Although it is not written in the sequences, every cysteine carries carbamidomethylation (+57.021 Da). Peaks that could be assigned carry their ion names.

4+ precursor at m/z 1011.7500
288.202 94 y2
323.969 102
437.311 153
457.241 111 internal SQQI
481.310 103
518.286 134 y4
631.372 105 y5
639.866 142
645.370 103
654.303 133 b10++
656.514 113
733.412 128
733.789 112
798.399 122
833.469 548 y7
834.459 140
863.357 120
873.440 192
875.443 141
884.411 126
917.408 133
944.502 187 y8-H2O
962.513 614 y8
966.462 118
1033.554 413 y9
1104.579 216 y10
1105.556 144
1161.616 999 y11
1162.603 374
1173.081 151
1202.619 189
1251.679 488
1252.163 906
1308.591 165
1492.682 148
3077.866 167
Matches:
1. EELDKYWSQQIEESTTVVTTQSAEVGAAETTLTELR as its M+1 isotope | 85%
Modifications: none
Share of listed intensity explained: 43%
Source protein: Keratin, type I cytoskeletal 18 (KRT18, P05783)
Protein positions: 265-300
Measured neutral mass: 4042.971 Da (M+1 peak)

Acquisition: Organism: Homo sapiens. Proteolysis: trypsin. Fragmentation = HCD.